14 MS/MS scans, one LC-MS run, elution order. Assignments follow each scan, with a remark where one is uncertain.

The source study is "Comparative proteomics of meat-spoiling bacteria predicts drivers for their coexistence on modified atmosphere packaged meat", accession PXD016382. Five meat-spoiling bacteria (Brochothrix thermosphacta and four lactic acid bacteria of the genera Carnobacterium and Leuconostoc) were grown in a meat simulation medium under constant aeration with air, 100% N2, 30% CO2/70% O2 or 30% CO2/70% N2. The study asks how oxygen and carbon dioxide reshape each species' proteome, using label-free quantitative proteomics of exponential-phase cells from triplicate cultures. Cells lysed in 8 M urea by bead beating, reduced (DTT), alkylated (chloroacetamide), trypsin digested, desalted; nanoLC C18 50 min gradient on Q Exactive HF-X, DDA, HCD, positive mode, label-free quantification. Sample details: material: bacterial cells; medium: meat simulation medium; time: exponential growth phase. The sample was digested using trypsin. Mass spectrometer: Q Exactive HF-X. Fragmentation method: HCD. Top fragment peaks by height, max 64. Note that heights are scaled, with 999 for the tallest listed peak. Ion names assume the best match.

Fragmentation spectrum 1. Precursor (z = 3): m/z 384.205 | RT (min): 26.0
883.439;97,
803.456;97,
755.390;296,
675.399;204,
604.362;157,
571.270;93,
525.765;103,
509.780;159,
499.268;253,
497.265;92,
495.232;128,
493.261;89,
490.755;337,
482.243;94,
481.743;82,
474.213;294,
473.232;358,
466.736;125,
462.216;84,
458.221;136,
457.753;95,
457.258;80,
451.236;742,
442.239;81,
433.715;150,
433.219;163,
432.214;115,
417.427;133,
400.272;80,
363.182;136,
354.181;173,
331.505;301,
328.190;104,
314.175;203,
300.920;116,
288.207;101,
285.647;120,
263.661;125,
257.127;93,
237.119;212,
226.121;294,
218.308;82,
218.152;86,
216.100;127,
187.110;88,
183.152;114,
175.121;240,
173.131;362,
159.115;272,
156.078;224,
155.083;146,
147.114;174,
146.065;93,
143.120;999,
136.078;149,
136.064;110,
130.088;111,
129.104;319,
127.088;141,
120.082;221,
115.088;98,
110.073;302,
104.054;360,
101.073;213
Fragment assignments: 147.114 [y1 +K] | 400.272 [y3 +RP] | 604.362 [y5 +GF] | 675.399 [y6 +A] | 803.456 [y7 +Q] | 509.780 [y9 2+ +SQ] | 129.104 [y1-H2O] | 130.088 [y1-NH3] | 457.753 [y8-NH3 2+] | 101.073 [imm Q] | 104.054 [imm M] | 120.082 [imm F]
Call: MSQQAGFRPK with an M+1 precursor
Certainty: 90%
Formula: C49H80N16O14S
Explained intensity: 18%
Bonds covered: 6 of 9

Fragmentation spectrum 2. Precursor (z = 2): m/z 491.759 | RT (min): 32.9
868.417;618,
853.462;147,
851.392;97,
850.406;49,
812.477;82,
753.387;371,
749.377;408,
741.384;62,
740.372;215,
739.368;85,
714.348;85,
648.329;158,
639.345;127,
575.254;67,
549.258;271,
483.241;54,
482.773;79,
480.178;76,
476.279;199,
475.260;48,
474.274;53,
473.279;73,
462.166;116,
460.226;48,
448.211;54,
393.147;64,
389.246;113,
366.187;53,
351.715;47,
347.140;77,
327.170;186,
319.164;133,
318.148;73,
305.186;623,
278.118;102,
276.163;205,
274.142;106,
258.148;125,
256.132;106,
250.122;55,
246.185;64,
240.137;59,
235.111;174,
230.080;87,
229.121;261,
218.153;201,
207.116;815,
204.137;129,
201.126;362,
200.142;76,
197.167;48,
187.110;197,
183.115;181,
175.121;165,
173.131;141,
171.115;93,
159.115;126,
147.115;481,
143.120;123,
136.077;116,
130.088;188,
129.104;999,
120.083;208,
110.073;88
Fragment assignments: 147.115 [y1 +K] | 276.163 [y2 +E] | 389.246 [y3 +I] | 476.279 [y4 +S] | 639.345 [y5 +Y] | 753.387 [y6 +N] | 868.417 [y7 +D] | 229.121 [b2 +ID] | 129.104 [y1-H2O] | 130.088 [y1-NH3] | 258.148 [y2-H2O] | 850.406 [y7-H2O] | 851.392 [y7-NH3] | 575.254 [b5-H2O] | 201.126 [a2] | 393.147 [internal DNY] | 480.178 [internal DNYS] | 136.077 [imm Y]
Call: IDNYSIEK with an M+1 precursor
Certainty: 99%
Formula: C43H68N10O16
Explained intensity: 41%
Bonds covered: 7 of 7

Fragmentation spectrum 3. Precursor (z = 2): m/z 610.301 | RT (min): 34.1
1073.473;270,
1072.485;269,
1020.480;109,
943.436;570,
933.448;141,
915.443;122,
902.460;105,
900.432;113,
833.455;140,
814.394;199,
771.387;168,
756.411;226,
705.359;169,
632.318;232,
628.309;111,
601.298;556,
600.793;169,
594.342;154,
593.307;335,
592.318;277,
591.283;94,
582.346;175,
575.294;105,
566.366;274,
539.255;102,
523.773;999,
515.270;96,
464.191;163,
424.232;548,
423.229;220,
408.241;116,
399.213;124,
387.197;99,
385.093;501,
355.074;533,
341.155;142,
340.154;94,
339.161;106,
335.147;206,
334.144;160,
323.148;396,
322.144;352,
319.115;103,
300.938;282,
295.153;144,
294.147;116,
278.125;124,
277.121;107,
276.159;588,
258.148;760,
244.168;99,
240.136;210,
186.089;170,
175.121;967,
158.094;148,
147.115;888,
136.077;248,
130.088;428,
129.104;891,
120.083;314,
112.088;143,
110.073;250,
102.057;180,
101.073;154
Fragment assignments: 147.115 [y1 +K] | 276.159 [y2 +E] | 591.283 [y4 +WE] | 933.448 [y7 +GRE] | 523.773 [y8 2+ +L] | 628.309 [b6] | 814.394 [b7 +W] | 943.436 [b8 +E] | 1072.485 [b9 +E] | 129.104 [y1-H2O] | 130.088 [y1-NH3] | 387.197 [y3-H2O] | 915.443 [y7-H2O] | 258.148 [a3] | 600.793 [prec-H2O 2+] | 102.057 [imm E] | 112.088 [imm R-NH3] | 601.298 [prec-H2O 2+ 13C]
Call: GDLGREWEEK with an M+1 precursor
Certainty: 99%
Formula: C52H79N15O19
Explained intensity: 42%
Bonds covered: 6 of 9

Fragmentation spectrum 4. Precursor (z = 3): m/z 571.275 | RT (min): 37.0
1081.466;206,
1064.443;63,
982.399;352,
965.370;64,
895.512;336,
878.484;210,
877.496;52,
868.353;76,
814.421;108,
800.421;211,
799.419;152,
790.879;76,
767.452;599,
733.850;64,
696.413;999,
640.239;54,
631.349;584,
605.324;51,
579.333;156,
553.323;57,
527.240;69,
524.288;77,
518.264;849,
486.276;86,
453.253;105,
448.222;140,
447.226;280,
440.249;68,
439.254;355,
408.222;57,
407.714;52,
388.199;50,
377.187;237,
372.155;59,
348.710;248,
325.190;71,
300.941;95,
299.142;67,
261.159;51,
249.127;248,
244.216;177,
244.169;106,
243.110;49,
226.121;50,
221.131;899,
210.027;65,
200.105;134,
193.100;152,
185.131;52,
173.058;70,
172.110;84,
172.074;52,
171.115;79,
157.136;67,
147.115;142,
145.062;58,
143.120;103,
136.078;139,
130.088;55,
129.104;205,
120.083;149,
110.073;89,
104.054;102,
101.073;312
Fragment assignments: 147.115 [y1 +K] | 447.226 [y4 +GNE] | 518.264 [y5 +A] | 631.349 [y6 +I] | 605.324 [y11 2+] | 173.058 [b2 +N[+0.9840]G] | 640.239 [b6] | 868.353 [b8 +LD] | 982.399 [b9 +N] | 1081.466 [b10 +V] | 129.104 [y1-H2O] | 130.088 [y1-NH3] | 965.370 [b9-NH3] | 1064.443 [b10-NH3] | 145.062 [a2] | 243.110 [internal AGN] | 372.155 [internal AGNE] | 110.073 [imm H]
Call: N[+0.9840]GNSEHLDNVIAGNEK
Certainty: 90%
Also possible: NGN[+0.9840]SEHLDNVIAGNEK - 5%
Positional isomers that this scan does not fully resolve.
Formula: C69H110N22O29
Explained intensity: 30%
Bonds covered: 9 of 15

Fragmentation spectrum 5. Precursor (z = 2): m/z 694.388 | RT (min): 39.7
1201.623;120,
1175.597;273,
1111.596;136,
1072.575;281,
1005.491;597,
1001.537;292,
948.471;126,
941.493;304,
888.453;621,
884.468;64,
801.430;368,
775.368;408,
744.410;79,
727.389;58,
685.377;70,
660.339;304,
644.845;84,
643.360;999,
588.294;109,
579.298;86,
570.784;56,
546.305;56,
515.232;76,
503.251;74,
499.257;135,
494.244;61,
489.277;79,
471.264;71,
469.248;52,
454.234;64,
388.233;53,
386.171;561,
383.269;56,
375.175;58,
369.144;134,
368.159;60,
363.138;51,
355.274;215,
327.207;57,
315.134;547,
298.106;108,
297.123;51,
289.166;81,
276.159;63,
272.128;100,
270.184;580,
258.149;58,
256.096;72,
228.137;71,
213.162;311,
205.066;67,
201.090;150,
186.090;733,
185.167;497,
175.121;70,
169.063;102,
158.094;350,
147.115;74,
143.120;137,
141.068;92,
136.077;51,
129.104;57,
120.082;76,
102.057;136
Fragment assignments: 175.121 [y1 +R] | 289.166 [y2 +N] | 388.233 [y3 +V] | 546.305 [y5 +GT] | 643.360 [y6 +P] | 744.410 [y7 +T] | 801.430 [y8 +G] | 948.471 [y9 +M[+15.9949]] | 1005.491 [y10 +G] | 503.251 [y10 2+] | 1175.597 [y12 +GI] | 644.845 [y13 2+ +I] | 213.162 [b2 +VI] | 270.184 [b3 +G] | 383.269 [b4 +I] | 158.094 [y1-NH3] | 884.468 [y9-CH4SO] | 941.493 [y10-CH4SO] | 494.244 [y10-H2O 2+] | 1111.596 [y12-CH4SO] | 579.298 [y12-H2O 2+] | 727.389 [b8-H2O] | 185.167 [a2] | 355.274 [a4] | 685.377 [prec-H2O 2+] | 205.066 [internal GM[+15.9949]] | 228.137 [internal GIG] | 258.149 [internal GTV] | 363.138 [internal GM[+15.9949]GT] | 375.175 [internal GIGM[+15.9949]] | 469.248 [internal PGTVN]
Call: VIGIGM[+15.9949]GTPGTVNR
Certainty: 90%
Formula: C58H102N18O19S
Explained intensity: 50%
Bonds covered: 12 of 13

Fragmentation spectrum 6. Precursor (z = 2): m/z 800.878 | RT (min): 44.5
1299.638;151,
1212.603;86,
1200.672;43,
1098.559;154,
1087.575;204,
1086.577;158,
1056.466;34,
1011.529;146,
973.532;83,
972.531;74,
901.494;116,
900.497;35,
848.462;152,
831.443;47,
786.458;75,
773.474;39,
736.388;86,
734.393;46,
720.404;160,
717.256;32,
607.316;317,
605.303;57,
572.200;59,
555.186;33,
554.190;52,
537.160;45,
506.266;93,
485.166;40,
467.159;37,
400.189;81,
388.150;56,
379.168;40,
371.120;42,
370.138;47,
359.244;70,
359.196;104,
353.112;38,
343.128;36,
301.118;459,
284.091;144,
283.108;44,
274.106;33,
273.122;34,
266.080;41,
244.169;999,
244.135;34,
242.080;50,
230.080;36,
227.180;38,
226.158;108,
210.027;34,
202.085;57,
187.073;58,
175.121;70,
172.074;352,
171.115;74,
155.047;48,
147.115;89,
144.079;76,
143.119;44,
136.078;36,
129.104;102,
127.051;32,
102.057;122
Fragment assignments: 147.115 [y1 +K] | 244.169 [y2 +P] | 359.196 [y3 +D] | 506.266 [y4 +F] | 607.316 [y5 +T] | 720.404 [y6 +I] | 848.462 [y7 +Q] | 1011.529 [y8 +Y] | 1098.559 [y9 +S] | 1212.603 [y10 +N] | 1299.638 [y11 +S] | 172.074 [b2 +NG] | 301.118 [b3 +E] | 388.150 [b4 +S] | 129.104 [y1-H2O] | 226.158 [y2-H2O] | 155.047 [b2-NH3] | 283.108 [b3-H2O] | 284.091 [b3-NH3] | 370.138 [b4-H2O] | 485.166 [b5-NH3] | 572.200 [b6-NH3] | 144.079 [a2] | 273.122 [a3] | 187.073 [internal GE] | 202.085 [internal SN] | 274.106 [internal GES] | 379.168 [internal SYQ] | 102.057 [imm E] | 136.078 [imm Y]
Call: NGESNSYQITFDPK with an M+1 precursor
Certainty: 99%
Formula: C69H102N18O26
Explained intensity: 68%
Bonds covered: 12 of 13

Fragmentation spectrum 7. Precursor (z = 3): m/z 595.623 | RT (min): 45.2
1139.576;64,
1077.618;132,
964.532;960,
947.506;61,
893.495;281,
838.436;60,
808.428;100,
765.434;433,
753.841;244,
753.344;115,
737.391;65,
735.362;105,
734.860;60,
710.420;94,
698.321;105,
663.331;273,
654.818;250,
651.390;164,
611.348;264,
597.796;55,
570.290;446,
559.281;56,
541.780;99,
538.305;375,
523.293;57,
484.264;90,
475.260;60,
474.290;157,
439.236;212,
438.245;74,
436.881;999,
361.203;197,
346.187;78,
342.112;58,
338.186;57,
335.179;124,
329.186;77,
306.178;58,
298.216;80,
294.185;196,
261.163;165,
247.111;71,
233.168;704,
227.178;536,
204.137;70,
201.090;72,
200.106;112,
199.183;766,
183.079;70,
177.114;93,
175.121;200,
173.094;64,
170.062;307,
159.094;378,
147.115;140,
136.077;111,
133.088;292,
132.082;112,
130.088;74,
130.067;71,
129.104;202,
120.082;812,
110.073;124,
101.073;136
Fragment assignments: 147.115 [y1 +K] | 294.185 [y2 +F] | 204.137 [y3 2+ +I] | 737.391 [y6 +SEN] | 808.428 [y7 +A] | 698.321 [y12 2+] | 261.163 [b2 +FI] | 129.104 [y1-H2O] | 130.088 [y1-NH3] | 753.344 [y13-H2O 2+] | 753.841 [y13-NH3 2+] | 233.168 [a2] | 101.073 [imm Q] | 110.073 [imm H] | 120.082 [imm F] | 136.077 [imm Y]
Call: FIQYDDGHASENIFK with an M+1 precursor
Certainty: 95%
Formula: C81H114N20O26
Explained intensity: 26%
Bonds covered: 7 of 14

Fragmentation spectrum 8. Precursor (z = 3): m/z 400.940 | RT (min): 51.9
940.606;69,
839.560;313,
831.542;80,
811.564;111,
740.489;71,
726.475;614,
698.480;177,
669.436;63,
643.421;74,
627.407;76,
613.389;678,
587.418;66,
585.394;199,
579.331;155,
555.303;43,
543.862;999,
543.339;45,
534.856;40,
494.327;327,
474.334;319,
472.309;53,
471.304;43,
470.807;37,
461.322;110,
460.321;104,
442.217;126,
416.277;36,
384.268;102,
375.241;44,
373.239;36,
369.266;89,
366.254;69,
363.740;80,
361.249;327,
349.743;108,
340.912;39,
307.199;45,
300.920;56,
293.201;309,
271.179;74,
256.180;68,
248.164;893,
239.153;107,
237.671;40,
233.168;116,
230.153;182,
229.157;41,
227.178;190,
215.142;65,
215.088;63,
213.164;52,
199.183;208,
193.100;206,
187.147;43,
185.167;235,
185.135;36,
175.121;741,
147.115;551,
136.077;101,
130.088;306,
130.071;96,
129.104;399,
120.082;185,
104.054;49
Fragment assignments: 147.115 [y1 +K] | 248.164 [y2 +T] | 361.249 [y3 +I] | 474.334 [y4 +L] | 237.671 [y4 2+] | 587.418 [y5 +L] | 831.542 [y7 +PF] | 416.277 [y7 2+] | 494.327 [y8 2+ +R] | 543.862 [y9 2+ +V] | 213.164 [b2 +IV] | 369.266 [b3 +R] | 185.135 [b3 2+] | 613.389 [b5 +PF] | 307.199 [b5 2+] | 726.475 [b6 +L] | 363.740 [b6 2+] | 839.560 [b7 +L] | 129.104 [y1-H2O] | 130.088 [y1-NH3] | 230.153 [y2-H2O] | 229.157 [y4-NH3 2+] | 534.856 [y9-H2O 2+] | 185.167 [a2] | 585.394 [a5] | 698.480 [a6] | 811.564 [a7] | 187.147 [internal IT-CO] | 199.183 [internal LL-CO] | 215.142 [internal IT] | 227.178 [internal LL] | 256.180 [internal VR] | 471.304 [internal PFLL] | 120.082 [imm F]
Call: IVRPFLLITK with an M+1 precursor
Certainty: 99%
Formula: C59H102N14O12
Explained intensity: 71%
Bonds covered: 8 of 9

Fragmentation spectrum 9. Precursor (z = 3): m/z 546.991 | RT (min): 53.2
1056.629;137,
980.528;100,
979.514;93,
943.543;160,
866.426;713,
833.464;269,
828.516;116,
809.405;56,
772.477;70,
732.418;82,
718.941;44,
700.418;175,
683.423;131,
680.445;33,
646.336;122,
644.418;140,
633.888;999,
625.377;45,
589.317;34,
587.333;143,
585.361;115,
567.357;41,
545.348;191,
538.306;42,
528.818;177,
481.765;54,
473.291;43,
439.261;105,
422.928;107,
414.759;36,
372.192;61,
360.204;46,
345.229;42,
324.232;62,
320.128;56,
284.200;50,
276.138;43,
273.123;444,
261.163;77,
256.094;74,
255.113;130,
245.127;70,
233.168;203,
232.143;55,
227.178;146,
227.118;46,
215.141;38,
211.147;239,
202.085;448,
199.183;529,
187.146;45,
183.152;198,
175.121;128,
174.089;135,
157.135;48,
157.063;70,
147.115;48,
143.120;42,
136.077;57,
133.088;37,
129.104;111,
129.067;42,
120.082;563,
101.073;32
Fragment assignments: 175.121 [y1 +R] | 360.204 [y3 +NA] | 473.291 [y4 +I] | 587.333 [y5 +N] | 700.418 [y6 +L] | 828.516 [y7 +K] | 414.759 [y7 2+] | 943.543 [y8 +D] | 1056.629 [y9 +L] | 528.818 [y9 2+] | 585.361 [y10 2+ +L] | 633.888 [y11 2+ +P] | 683.423 [y12 2+ +V] | 718.941 [y13 2+ +A] | 202.085 [b2 +NS] | 273.123 [b3 +A] | 372.192 [b4 +V] | 732.418 [b14 2+] | 625.377 [y11-NH3 2+] | 255.113 [b3-H2O] | 256.094 [b3-NH3] | 174.089 [a2] | 245.127 [a3] | 183.152 [internal PL-CO] | 199.183 [internal LL-CO] | 211.147 [internal PL] | 227.178 [internal LL] | 324.232 [internal PLL] | 439.261 [internal PLLD] | 567.357 [internal PLLDK] | 680.445 [internal PLLDKL]
Call: NSAVPLLDKLNINAR with an M+1 precursor
Certainty: 99%
Formula: C71H124N22O22
Explained intensity: 59%
Bonds covered: 12 of 14

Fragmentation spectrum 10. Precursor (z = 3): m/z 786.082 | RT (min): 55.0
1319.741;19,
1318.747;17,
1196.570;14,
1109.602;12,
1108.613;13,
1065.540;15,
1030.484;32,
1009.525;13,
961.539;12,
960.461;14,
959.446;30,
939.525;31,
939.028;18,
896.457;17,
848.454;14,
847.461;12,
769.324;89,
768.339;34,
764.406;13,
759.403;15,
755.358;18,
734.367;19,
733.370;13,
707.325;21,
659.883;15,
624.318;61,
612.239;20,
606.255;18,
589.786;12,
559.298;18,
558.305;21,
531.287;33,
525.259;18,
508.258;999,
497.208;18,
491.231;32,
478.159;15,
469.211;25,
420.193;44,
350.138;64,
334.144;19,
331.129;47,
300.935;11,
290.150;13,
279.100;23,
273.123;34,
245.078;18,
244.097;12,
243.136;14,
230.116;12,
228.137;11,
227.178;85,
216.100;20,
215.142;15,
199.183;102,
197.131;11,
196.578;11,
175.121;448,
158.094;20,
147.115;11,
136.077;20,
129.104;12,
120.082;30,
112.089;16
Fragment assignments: 147.115 [y1 +K] | 624.318 [y5] | 755.358 [y6 +M] | 959.446 [y8 +GF] | 1030.484 [y9 +A] | 227.178 [b2 +II] | 129.104 [y1-H2O] | 199.183 [a2] | 120.082 [imm F]
Call: IIITQGLQEESIAGFMPHNEK with an M+1 precursor
Certainty: 85%
Formula: C104H167N27O33S
Explained intensity: 13%
Bonds covered: 6 of 20

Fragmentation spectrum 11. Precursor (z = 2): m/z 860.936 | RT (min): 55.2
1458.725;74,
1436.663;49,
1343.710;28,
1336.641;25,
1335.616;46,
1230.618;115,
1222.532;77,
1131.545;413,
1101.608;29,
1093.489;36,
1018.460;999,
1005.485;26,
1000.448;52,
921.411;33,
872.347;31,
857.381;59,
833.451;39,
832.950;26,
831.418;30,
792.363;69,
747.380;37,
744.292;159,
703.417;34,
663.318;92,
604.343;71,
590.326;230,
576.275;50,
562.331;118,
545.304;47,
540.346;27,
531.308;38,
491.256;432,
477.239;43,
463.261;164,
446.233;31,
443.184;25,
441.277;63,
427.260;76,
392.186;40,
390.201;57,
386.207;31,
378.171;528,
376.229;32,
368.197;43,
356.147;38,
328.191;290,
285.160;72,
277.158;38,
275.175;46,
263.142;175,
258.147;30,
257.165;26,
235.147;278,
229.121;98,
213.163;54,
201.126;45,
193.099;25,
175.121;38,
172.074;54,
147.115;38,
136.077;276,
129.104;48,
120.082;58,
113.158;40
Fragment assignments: 147.115 [y1 +K] | 275.175 [y2 +Q] | 390.201 [y3 +D] | 663.318 [y5 +AW[+15.9949]] | 792.363 [y6 +E] | 921.411 [y7 +E] | 1018.460 [y8 +P] | 1131.545 [y9 +I] | 1230.618 [y10 +V] | 1343.710 [y11 +L] | 1458.725 [y12 +D] | 263.142 [b2 +YV] | 378.171 [b3 +D] | 491.256 [b4 +L] | 590.326 [b5 +V] | 703.417 [b6 +I] | 129.104 [y1-H2O] | 257.165 [y2-H2O] | 258.147 [y2-NH3] | 1000.448 [y8-H2O] | 235.147 [a2] | 463.261 [a4] | 562.331 [a5] | 201.126 [internal DL-CO] | 213.163 [internal LV] | 229.121 [internal DL] | 328.191 [internal VDL] | 356.147 [internal PEE] | 427.260 [internal VDLV] | 441.277 [internal DLVI] | 744.292 [internal PEEAW[+15.9949]D] | 136.077 [imm Y]
Call: YVDLVIPEEAW[+15.9949]DQK
Certainty: 60%

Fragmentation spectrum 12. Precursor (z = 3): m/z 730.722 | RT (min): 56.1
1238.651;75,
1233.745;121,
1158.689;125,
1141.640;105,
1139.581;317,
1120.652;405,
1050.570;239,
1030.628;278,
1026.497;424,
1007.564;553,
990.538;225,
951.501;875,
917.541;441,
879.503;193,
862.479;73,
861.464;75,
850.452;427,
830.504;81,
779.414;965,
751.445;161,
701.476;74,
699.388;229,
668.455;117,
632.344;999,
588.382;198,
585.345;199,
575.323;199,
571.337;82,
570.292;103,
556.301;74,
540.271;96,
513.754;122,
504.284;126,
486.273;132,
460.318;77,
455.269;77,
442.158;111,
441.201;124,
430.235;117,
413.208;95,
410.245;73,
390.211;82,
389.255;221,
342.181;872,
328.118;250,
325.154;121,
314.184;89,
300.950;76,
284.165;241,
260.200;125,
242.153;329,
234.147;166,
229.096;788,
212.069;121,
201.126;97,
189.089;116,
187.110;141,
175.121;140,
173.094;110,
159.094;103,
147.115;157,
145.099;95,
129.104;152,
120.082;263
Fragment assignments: 175.121 [y1 +R] | 389.255 [y3 +TL] | 504.284 [y4 +D] | 575.323 [y5 +A] | 632.344 [y6 +G] | 779.414 [y7 +F] | 390.211 [y7 2+] | 850.452 [y8 +A] | 951.501 [y9 +T] | 1050.570 [y10 +V] | 486.273 [b5] | 585.345 [b6 +V] | 699.388 [b7 +N] | 1026.497 [b10 +PDD] | 513.754 [b10 2+] | 1139.581 [b11 +I] | 570.292 [b11 2+] | 1238.651 [b12 +V] | 145.099 [internal TA-CO] | 173.094 [internal TA] | 201.126 [internal VT] | 328.118 [internal PDD] | 410.245 [internal VVNP] | 441.201 [internal PDDI] | 540.271 [internal PDDIV] | 120.082 [imm F]
Call: SKGNVVNPDDIVTAFGADTLR with an M+1 precursor
Certainty: 99%
Formula: C94H153N27O33
Explained intensity: 48%
Bonds covered: 13 of 20

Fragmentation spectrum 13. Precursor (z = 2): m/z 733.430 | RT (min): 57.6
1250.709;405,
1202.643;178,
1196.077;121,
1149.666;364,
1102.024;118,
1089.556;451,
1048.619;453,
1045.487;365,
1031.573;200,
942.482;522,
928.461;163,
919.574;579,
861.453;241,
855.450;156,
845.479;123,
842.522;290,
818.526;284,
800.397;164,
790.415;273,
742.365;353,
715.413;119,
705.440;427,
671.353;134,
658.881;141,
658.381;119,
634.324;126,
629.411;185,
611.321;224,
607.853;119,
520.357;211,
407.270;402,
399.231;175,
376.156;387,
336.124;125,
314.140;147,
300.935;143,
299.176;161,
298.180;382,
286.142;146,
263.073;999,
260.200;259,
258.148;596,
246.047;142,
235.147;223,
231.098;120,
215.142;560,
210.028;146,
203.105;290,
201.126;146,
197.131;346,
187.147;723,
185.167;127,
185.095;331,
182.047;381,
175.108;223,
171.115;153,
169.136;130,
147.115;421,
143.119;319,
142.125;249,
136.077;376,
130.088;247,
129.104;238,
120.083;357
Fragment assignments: 147.115 [y1 +K] | 260.200 [y2 +I] | 407.270 [y3 +F] | 520.357 [y4 +L] | 705.440 [y6 +NA] | 818.526 [y7 +I] | 919.574 [y8 +T] | 1048.619 [y9 +E] | 1149.666 [y10 +T] | 1250.709 [y11 +T] | 215.142 [b2 +LT] | 129.104 [y1-H2O] | 130.088 [y1-NH3] | 197.131 [b2-H2O] | 298.180 [b3-H2O] | 399.231 [b4-H2O] | 187.147 [a2] | 299.176 [internal INA] | 120.083 [imm F]
Call: LTTTETINALFIK with an M+1 precursor
Certainty: 99%
Formula: C67H113N15O21
Explained intensity: 39%
Bonds covered: 10 of 12

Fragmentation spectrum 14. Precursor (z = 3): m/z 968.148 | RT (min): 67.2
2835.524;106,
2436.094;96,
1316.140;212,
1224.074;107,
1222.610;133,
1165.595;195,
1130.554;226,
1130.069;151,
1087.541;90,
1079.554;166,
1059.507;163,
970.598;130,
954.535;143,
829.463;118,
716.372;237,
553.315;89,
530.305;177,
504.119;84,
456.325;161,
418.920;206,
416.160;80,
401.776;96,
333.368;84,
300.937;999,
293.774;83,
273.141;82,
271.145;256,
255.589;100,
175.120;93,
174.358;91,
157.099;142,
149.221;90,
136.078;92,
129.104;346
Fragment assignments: 175.120 [y1 +R] | 530.305 [y5] | 716.372 [y7 +AD] | 829.463 [y8 +I] | 1059.507 [y10 +DD] | 1130.554 [y11 +A] | 1222.610 [y24 2+] | 157.099 [b2 +GV] | 271.145 [b3 +N] | 129.104 [a2] | 416.160 [internal NWD]
Call: GVNWDATFTALDHAASLADDIADGQVAR with an M+2 precursor
Certainty: 90%
Formula: C125H190N36O44
Explained intensity: 35%
Bonds covered: 9 of 27